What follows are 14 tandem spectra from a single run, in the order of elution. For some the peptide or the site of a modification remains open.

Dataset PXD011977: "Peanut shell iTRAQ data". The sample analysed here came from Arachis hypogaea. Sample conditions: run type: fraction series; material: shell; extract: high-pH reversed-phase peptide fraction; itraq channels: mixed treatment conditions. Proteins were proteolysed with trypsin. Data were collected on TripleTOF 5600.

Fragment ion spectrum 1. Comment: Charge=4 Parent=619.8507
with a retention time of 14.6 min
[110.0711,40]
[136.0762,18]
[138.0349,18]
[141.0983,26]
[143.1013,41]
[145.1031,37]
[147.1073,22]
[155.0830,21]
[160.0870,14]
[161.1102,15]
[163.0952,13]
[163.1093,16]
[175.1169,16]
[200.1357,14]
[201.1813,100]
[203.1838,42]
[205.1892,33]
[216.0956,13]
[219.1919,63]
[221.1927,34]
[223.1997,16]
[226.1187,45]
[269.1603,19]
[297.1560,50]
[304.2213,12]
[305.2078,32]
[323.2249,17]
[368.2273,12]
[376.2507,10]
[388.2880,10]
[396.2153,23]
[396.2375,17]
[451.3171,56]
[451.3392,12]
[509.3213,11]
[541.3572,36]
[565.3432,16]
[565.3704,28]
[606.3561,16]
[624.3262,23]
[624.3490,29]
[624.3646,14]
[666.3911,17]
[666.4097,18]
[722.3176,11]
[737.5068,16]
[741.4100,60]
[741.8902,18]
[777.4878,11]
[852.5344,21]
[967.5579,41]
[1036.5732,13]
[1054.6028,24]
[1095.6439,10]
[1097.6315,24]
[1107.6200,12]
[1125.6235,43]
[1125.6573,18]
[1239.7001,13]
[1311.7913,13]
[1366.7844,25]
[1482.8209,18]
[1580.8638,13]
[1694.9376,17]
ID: [iTRAQ8plex]-K[iTRAQ8plex]DDSALQDVN[Deamidated]LTNK[iTRAQ8plex] selected as M+2 [likely]; alternatively [iTRAQ8plex]-K[iTRAQ8plex]DDSALQDVNLTNK[iTRAQ8plex] selected as M+3 [long shot]
Either deamidation, or the instrument picked a heavier isotope.
Protein match: Uncharacterized protein (Ahy_A09g045038, A0A445BLD8)
Peak identities, taking the likeliest candidate: {"y1+": 451.3171, "y2+": 565.3704, "y3+": 666.4097, "b1+": 737.5068, "b8++": 741.4100, "b2+": 852.5344, "b3+": 967.5579, "b4-H2O+": 1036.5732, "b4+": 1054.6028, "a5+": 1097.6315, "b5-H2O+": 1107.6200, "b5+": 1125.6235, "b7+": 1366.7844, "b9+": 1580.8638}

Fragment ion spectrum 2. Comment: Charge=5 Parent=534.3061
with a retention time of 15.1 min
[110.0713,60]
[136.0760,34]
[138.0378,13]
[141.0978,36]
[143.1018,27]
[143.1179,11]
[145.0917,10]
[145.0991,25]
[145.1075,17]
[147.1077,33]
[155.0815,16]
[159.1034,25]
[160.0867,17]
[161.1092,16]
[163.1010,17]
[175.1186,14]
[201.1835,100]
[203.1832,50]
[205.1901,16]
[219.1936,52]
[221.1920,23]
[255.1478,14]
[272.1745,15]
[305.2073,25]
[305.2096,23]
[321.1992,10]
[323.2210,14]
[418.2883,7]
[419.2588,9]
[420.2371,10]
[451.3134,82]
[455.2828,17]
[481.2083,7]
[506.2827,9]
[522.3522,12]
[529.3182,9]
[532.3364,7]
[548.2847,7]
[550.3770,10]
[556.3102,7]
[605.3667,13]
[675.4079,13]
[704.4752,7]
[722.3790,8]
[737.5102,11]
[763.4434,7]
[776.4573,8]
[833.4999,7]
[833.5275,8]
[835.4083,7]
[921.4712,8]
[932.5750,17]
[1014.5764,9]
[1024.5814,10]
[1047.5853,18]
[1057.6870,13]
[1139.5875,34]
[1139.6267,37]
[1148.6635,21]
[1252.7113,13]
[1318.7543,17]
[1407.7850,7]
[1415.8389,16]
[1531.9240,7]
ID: [iTRAQ8plex]-K[iTRAQ8plex]GDN[Deamidated]DLPGLTDVEK[iTRAQ8plex]PR [near certain]
PTMs: an iTRAQ 8-plex tag on the N-terminus, an iTRAQ 8-plex tag on K1, deamidation on N4 and an iTRAQ 8-plex tag on K14; Formula: C95[13C]21H195N30[15N]3O37; Calculated monoisotopic mass: 2666.5007 Da; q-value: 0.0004
Peak identities: {"y1+": 175.1186, "y2-NH3+": 255.1478, "y2+": 272.1745, "b3++": 455.2828, "y3+": 704.4752, "b1+": 737.5102, "y4+": 833.5275, "y5+": 932.5750, "b4+": 1024.5814, "b5+": 1139.6267, "y7+": 1148.6635, "b6+": 1252.7113, "y9+": 1318.7543, "y10+": 1415.8389}

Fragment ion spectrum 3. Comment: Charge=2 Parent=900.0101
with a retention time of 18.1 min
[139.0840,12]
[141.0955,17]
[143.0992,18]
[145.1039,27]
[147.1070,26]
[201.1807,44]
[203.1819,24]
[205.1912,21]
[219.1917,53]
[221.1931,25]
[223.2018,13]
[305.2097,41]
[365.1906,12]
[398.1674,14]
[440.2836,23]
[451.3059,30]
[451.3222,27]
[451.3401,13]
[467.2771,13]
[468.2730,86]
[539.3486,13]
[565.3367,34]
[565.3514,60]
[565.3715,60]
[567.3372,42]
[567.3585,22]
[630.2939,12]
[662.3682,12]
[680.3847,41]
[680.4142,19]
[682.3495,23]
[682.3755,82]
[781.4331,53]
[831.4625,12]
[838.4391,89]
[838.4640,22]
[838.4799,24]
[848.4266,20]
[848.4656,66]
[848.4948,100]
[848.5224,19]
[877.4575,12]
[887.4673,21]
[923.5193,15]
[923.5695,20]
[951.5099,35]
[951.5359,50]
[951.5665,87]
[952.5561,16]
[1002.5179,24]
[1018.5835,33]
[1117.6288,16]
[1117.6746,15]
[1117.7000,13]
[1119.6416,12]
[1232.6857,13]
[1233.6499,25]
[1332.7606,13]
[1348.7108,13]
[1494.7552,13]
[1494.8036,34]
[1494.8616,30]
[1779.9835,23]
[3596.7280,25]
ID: [iTRAQ8plex]-YVN[Deamidated]VGIPAN[Deamidated]NK[iTRAQ8plex] [very likely]
PTMs: an iTRAQ 8-plex tag on the N-terminus, deamidation on N3, deamidation on N9 and an iTRAQ 8-plex tag on K11; Formula: C67[13C]14H131N19[15N]2O24; Calculated monoisotopic mass: 1798.0086 Da; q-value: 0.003; Protein match: Small ribosomal subunit protein uS2 (Ahy_A02g009225, A0A445EGE9)
Peak identities: {"intact tag": 305.2097, "int(PAN[Deamidated]N)": 398.1674, "a1+": 440.2836, "y1+": 451.3222, "b1+": 468.2730, "a2+": 539.3486, "y2+": 565.3514, "b2+": 567.3372, "y3+": 680.3847, "b3+": 682.3755, "b4+": 781.4331, "y5-NH3+": 831.4625, "b5+": 838.4640, "y5+": 848.4656, "b6+": 951.5359, "y7+": 1018.5835, "b8+": 1119.6416, "y9+": 1232.6857, "b10+": 1348.7108}

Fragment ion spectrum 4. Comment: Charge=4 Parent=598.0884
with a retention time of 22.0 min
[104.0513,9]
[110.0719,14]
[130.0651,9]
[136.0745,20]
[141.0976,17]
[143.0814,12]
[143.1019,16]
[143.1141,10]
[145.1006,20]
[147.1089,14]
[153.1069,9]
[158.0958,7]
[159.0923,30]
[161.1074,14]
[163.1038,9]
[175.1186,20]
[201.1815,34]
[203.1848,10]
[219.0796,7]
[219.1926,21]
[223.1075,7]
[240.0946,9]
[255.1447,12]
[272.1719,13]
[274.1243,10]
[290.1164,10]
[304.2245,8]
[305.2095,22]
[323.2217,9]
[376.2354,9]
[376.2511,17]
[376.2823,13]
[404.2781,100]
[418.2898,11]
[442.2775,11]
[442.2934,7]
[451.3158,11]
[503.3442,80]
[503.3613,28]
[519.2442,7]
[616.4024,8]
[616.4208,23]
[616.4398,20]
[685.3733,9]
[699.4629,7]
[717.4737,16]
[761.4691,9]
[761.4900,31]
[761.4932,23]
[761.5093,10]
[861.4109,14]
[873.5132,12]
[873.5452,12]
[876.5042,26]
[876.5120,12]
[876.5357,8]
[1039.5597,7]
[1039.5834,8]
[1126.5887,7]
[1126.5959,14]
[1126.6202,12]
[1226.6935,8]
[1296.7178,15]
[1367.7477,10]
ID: [iTRAQ8plex]-VVLTSSMAAVSYN[Deamidated]GK[iTRAQ8plex]PR [near certain]
PTMs: an iTRAQ 8-plex tag on the N-terminus, deamidation on N13 and an iTRAQ 8-plex tag on K15; Formula: C91[13C]14H177N27[15N]2O31S; Calculated monoisotopic mass: 2388.3296 Da; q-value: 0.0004; Protein match: NAD-dependent epimerase/dehydratase domain-containing protein (Ahy_B03g065406, A0A445A1J4)
Peak identities: {"immonium M": 104.0513, "immonium Y": 136.0745, "y1+": 175.1186, "y2-NH3+": 255.1447, "y2+": 272.1719, "int(SMA)": 290.1164, "intact tag": 305.2095, "a1+": 376.2823, "b1+": 404.2781, "b2+": 503.3442, "b3+": 616.4398, "b4-H2O+": 699.4629, "b4+": 717.4737, "y4+": 761.4932, "b6-H2O+": 873.5452, "y5+": 876.5120, "y6+": 1039.5834, "y7+": 1126.6202, "y9+": 1296.7178, "y10+": 1367.7477}

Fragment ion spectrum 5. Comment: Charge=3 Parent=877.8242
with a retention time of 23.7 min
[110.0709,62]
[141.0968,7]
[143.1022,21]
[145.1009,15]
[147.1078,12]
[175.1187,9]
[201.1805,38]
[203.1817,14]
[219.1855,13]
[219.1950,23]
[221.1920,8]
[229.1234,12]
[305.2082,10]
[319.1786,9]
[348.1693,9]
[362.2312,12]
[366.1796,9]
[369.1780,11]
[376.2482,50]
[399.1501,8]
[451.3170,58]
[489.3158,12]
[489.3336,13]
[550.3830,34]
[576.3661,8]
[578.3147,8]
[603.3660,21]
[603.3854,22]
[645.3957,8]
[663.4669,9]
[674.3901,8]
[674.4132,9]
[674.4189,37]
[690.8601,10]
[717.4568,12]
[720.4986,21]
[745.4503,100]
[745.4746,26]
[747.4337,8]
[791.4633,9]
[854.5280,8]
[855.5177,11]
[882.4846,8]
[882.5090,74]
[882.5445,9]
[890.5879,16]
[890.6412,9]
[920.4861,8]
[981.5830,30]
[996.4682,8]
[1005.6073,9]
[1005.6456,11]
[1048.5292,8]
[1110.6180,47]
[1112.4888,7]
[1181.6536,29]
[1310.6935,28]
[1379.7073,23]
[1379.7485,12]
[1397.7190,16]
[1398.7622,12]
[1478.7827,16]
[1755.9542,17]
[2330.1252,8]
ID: [iTRAQ8plex]-AINAAHVEAESVEN[Deamidated]GIGIVK[iTRAQ8plex] selected as M+1 [very likely]
PTMs: an iTRAQ 8-plex tag on the N-terminus, deamidation on N14 and an iTRAQ 8-plex tag on K20; Formula: C101[13C]14H192N30[15N]2O37; Calculated monoisotopic mass: 2629.4537 Da; Protein match: ATP-dependent 6-phosphofructokinase (PFK, A0A445BU22)
Peak identities: {"immonium H": 110.0709, "b1+": 376.2482, "y1+": 451.3170, "b2+": 489.3336, "y2+": 550.3830, "b3+": 603.3854, "y3+": 663.4669, "b4+": 674.4132, "b11-NH3++": 690.8601, "a5+": 717.4568, "y4+": 720.4986, "b5+": 745.4503, "b6+": 882.5090, "y6+": 890.5879, "b7+": 981.5830, "y7+": 1005.6073, "b8+": 1110.6180, "b9+": 1181.6536, "b10+": 1310.6935, "b11-H2O+": 1379.7073, "b11+": 1397.7190, "b12-H2O+": 1478.7827}

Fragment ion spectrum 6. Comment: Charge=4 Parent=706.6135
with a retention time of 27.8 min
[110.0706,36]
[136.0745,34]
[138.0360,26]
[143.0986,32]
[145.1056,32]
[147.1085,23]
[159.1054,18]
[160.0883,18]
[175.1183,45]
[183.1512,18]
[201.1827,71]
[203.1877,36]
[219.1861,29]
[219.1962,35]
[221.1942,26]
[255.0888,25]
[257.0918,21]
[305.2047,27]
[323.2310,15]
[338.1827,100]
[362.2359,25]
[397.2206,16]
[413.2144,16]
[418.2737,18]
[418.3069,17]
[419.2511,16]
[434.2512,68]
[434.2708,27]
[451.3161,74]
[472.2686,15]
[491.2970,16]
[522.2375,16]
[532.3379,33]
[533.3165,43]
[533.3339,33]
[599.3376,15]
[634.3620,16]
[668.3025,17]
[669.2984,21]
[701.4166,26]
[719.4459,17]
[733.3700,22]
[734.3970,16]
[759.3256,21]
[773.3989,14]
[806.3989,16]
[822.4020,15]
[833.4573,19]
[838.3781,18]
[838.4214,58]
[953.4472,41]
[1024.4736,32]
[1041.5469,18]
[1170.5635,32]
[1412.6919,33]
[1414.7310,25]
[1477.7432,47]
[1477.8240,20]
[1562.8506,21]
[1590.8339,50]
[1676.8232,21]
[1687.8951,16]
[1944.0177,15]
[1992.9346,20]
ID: [iTRAQ8plex]-EVVSISDNGRDIPIAN[Deamidated]GINTDYR [toss-up]
Peak identities: {"immonium Y": 136.0745, "y1+": 175.1183, "y2+": 338.1827, "b1+": 434.2512, "b2+": 533.3165, "y5+": 668.3025, "b4-H2O+": 701.4166, "y7+": 838.4214, "y8+": 953.4472, "y9+": 1024.4736}

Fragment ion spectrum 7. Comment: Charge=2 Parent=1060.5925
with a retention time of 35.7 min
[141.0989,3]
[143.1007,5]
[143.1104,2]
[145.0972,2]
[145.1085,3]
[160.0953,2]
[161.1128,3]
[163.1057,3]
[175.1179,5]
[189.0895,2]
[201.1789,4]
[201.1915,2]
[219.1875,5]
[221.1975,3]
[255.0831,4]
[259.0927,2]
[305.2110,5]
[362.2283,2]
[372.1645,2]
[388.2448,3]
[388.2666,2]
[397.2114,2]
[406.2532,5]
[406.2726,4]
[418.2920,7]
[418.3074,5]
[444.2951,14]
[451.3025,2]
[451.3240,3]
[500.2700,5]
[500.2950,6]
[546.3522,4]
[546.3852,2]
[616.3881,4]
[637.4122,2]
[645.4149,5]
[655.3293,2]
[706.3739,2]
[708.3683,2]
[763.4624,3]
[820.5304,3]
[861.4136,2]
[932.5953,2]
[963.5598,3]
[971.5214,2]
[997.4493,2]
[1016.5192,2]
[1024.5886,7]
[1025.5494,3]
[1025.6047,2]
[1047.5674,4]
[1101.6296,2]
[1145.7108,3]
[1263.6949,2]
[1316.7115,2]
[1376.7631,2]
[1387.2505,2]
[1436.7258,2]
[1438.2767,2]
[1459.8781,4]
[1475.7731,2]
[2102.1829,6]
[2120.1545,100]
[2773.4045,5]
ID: [iTRAQ8plex]-IQVVNSQGNAVFN[Deamidated]GVLR [likely]
Peak identities: {"y1+": 175.1179, "intact tag": 305.2110, "b1+": 418.2920, "y4+": 444.2951, "b2+": 546.3522, "b3+": 645.4149, "y6+": 706.3739, "y10+": 1047.5674, "y14+": 1475.7731, "parent+": 2120.1545}

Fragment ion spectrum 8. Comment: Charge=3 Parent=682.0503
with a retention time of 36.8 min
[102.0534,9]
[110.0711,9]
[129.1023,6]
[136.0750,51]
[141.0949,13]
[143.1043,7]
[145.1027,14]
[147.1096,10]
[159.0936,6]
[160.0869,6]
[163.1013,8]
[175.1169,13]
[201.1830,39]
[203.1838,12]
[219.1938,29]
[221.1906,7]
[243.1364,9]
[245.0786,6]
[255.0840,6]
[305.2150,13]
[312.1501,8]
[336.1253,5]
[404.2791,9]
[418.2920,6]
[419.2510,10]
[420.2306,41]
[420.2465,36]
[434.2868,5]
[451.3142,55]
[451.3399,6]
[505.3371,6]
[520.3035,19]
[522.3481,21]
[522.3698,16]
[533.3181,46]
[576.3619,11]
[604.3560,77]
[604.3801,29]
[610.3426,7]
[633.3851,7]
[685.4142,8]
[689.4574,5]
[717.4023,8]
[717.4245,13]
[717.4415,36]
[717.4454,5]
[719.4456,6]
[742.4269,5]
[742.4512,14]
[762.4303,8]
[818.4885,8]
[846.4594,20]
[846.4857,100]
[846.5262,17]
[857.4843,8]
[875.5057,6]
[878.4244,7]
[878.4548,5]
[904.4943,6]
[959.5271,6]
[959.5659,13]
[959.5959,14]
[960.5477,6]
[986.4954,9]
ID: [iTRAQ8plex]-DLALELVEN[Deamidated]GYAK[iTRAQ8plex] [very likely]
PTMs: an iTRAQ 8-plex tag on the N-terminus, deamidation on N9 and an iTRAQ 8-plex tag on K13; Formula: C78[13C]14H150N20[15N]2O29; Calculated monoisotopic mass: 2043.1349 Da
Peak identities: {"immonium E": 102.0534, "immonium Y": 136.0750, "b1+": 420.2465, "y1-NH3+": 434.2868, "y1+": 451.3142, "a2+": 505.3371, "y2+": 522.3481, "b2+": 533.3181, "a3+": 576.3619, "b3+": 604.3560, "y3+": 685.4142, "b4+": 717.4454, "y4+": 742.4512, "a5+": 818.4885, "b5+": 846.4857, "b6+": 959.5659, "y6+": 986.4954}

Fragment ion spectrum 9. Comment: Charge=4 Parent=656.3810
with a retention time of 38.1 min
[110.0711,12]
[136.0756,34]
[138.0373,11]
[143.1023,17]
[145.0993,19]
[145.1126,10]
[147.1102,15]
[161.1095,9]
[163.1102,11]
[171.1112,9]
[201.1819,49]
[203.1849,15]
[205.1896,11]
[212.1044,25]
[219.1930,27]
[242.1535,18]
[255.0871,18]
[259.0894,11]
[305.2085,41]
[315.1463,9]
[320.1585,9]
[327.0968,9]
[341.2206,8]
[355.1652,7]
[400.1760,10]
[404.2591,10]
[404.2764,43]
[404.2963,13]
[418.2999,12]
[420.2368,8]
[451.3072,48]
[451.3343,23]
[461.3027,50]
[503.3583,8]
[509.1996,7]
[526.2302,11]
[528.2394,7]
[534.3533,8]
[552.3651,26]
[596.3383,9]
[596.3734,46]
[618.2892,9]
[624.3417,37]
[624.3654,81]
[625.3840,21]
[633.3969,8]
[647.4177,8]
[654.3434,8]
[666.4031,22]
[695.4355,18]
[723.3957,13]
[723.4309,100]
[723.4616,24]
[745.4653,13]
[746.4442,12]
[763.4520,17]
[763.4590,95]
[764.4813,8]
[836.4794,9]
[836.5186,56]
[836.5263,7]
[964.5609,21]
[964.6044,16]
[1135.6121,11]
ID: [iTRAQ8plex]-VGYVIQGNN[Deamidated]GVAGIVLPNTK[iTRAQ8plex] [likely]; alternatively [iTRAQ8plex]-VGYVIQGN[Deamidated]NGVAGIVLPNTK[iTRAQ8plex] [long shot]
Protein match: Cupin type-1 domain-containing protein (Ahy_A03g010686, A0A445DN63)
Peak identities, taking the likeliest candidate: {"immonium Y": 136.0756, "int(VA)": 171.1112, "int(PN)": 212.1044, "int(GYV)": 320.1585, "b1+": 404.2764, "b2+": 461.3027, "y2-H2O+": 534.3533, "y2+": 552.3651, "a3+": 596.3734, "b3+": 624.3654, "y3+": 666.4031, "a4+": 695.4355, "b4+": 723.4309, "y4-H2O+": 745.4653, "y4-NH3+": 746.4442, "y4+": 763.4590, "b5+": 836.5186, "b6+": 964.5609}

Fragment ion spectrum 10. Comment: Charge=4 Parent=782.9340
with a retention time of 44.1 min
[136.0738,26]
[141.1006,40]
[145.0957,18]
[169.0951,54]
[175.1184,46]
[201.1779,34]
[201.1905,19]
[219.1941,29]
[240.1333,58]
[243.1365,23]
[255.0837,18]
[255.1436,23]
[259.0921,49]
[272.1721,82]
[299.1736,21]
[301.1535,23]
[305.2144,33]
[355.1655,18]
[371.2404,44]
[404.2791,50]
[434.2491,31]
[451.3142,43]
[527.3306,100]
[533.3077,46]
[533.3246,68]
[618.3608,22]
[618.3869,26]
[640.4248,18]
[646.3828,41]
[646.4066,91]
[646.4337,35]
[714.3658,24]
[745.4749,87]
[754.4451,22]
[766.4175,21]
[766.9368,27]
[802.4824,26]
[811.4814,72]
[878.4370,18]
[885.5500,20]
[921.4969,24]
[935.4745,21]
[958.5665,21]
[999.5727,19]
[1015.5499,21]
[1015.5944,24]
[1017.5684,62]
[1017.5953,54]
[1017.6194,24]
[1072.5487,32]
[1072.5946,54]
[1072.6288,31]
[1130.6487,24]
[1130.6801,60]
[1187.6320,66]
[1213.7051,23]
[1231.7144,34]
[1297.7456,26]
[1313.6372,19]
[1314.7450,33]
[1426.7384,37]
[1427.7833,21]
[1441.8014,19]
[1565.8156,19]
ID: [iTRAQ8plex]-VEIVGTNITTQAVAPAAN[Deamidated]GGFGNLGVVPR selected as M+1 [very likely]
PTMs: an iTRAQ 8-plex tag on the N-terminus and deamidation on N18; Formula: C131[13C]7H227N38[15N]O43; Calculated monoisotopic mass: 3126.6980 Da; Protein match: RRM domain-containing protein (Ahy_B08g094174, A0A444Y816)
Peak identities: {"y1+": 175.1184, "int(APA)": 240.1333, "int(EI)": 243.1365, "y2-NH3+": 255.1436, "y2+": 272.1721, "int(QAV)": 299.1736, "int(TQA)": 301.1535, "intact tag": 305.2144, "y3+": 371.2404, "b1+": 404.2791, "y5+": 527.3306, "b2+": 533.3246, "y6+": 640.4248, "b3+": 646.4066, "b4+": 745.4749, "y7+": 754.4451, "b5+": 802.4824, "y8+": 811.4814, "b6-H2O+": 885.5500, "b7-H2O+": 999.5727, "y10+": 1015.5499, "b7+": 1017.5953, "y11+": 1072.5946, "b8+": 1130.6801, "y12+": 1187.6320, "b9-H2O+": 1213.7051, "b9+": 1231.7144, "b10-H2O+": 1314.7450, "y15+": 1426.7384}

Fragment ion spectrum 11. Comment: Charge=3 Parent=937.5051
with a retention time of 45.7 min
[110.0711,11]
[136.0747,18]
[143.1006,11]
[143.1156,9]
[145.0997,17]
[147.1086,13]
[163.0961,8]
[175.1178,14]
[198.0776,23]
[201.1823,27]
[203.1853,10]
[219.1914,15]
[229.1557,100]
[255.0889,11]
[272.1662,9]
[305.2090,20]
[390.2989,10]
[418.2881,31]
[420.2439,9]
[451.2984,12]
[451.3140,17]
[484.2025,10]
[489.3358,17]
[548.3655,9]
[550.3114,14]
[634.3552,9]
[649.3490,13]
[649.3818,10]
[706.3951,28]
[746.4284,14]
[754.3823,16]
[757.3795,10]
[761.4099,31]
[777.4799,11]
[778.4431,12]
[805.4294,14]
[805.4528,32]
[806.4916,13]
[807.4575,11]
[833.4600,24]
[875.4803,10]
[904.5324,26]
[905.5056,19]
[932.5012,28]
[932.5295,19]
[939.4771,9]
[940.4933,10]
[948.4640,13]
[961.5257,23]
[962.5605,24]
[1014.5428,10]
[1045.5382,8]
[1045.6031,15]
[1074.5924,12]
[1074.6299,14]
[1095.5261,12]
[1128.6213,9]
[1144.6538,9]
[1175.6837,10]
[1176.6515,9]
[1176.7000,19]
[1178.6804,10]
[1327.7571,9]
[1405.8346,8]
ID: [iTRAQ8plex]-GTSPVEGIVTLTQQFN[Deamidated]GSTTVNVR [very likely]
PTMs: an iTRAQ 8-plex tag on the N-terminus and deamidation on N16; Formula: C114[13C]7H200N33[15N]O42; Calculated monoisotopic mass: 2809.4765 Da; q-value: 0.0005; Protein match: Superoxide dismutase [Cu-Zn] (Ahy_B08g094008, A0A444Y7P1)
Peak identities: {"y1+": 175.1178, "b3+": 550.3114, "b5+": 746.4284, "y8+": 833.4600, "b6+": 875.4803, "b7+": 932.5012, "y9+": 948.4640, "b8+": 1045.6031, "y10+": 1095.5261, "b9+": 1144.6538}

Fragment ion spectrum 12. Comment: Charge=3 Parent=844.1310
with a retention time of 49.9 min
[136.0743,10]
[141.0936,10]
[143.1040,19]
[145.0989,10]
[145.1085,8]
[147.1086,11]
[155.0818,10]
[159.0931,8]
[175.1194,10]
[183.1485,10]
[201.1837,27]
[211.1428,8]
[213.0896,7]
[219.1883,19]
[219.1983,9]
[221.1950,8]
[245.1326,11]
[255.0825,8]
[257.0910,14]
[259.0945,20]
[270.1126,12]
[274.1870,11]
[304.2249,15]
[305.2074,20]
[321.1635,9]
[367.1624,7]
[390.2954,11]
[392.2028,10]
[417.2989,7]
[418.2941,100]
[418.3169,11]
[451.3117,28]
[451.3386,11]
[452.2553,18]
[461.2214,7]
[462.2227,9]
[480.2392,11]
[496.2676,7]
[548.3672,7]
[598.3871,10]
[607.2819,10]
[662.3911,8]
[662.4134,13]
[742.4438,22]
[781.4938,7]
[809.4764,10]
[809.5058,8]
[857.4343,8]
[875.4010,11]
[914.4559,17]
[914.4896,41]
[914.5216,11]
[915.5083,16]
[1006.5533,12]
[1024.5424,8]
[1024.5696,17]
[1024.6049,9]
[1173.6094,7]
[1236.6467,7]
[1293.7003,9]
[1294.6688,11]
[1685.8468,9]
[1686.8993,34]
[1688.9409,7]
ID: [iTRAQ8plex]-LPFFSQPDGPLIGN[Deamidated]GSFK[iTRAQ8plex] [near certain]
PTMs: an iTRAQ 8-plex tag on the N-terminus, deamidation on N14 and an iTRAQ 8-plex tag on K18; Formula: C105[13C]14H180N26[15N]2O32; Calculated monoisotopic mass: 2529.3729 Da; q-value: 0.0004
Peak identities: {"a1+": 390.2954, "b1+": 418.2941, "y1+": 451.3117, "int(PDGPL)": 480.2392, "y2+": 598.3871, "int(PFFSQ)": 607.2819, "b3+": 662.4134, "y4+": 742.4438, "b4+": 809.4764, "y6+": 914.4896, "b6-H2O+": 1006.5533, "b6+": 1024.5696, "b8+": 1236.6467, "b9+": 1293.7003}

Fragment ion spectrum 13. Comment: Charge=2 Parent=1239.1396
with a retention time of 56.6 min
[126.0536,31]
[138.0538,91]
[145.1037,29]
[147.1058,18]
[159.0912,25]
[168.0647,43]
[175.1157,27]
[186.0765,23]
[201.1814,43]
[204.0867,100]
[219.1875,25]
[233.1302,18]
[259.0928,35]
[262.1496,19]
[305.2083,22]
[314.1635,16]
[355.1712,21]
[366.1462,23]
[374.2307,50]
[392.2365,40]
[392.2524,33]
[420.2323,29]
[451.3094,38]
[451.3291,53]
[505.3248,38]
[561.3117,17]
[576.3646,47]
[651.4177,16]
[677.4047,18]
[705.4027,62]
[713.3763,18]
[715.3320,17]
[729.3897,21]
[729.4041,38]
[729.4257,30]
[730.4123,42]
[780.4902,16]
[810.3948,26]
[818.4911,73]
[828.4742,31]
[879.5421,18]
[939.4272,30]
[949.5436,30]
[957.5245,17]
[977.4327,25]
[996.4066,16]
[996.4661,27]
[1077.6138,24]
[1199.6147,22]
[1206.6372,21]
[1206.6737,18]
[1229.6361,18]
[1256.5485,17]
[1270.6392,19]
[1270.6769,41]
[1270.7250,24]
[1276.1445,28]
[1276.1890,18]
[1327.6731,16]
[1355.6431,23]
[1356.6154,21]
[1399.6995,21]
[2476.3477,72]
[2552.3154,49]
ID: [iTRAQ8plex]-SLAELMQEANQEVPAWLSR selected as M+1 [near certain]
PTMs: an iTRAQ 8-plex tag on the N-terminus; Formula: C101[13C]7H174N29[15N]O34S; Calculated monoisotopic mass: 2475.2735 Da; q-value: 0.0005
Peak identities: {"immonium W": 159.0912, "y1+": 175.1157, "y2+": 262.1496, "b1+": 392.2524, "b2+": 505.3248, "y4+": 561.3117, "b3+": 576.3646, "b4+": 705.4027, "y6+": 729.4041, "y6+ isotope": 730.4123, "b5+": 818.4911, "y7+": 828.4742, "b6+": 949.5436, "y8+": 957.5245, "y10+": 1199.6147, "b8+": 1206.6372, "parent-H2O++": 1229.6361, "y11+": 1270.6392, "y12+": 1399.6995}

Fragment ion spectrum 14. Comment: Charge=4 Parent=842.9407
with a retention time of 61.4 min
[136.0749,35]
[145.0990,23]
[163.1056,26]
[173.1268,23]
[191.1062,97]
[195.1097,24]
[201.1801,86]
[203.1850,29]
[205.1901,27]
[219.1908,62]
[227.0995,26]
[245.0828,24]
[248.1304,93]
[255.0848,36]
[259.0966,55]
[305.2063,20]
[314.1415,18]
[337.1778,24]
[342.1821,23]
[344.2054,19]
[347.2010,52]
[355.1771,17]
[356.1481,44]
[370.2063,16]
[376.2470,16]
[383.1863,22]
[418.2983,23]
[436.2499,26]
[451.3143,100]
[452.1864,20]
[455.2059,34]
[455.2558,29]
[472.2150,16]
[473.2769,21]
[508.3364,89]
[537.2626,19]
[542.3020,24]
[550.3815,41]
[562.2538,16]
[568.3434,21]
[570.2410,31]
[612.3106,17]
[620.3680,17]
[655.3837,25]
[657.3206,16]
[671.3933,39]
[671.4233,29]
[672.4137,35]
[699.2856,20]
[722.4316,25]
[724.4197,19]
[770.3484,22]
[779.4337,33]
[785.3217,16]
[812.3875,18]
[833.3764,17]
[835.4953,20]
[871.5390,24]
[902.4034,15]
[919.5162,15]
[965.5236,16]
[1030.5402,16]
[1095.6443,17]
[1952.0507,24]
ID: VAGDNIMMSPPFIISPEEVDELISIYGK[iTRAQ8plex] [toss-up]
Peak identities: {"immonium Y": 136.0749, "y1+": 451.3143, "y2+": 508.3364, "y3+": 671.3933}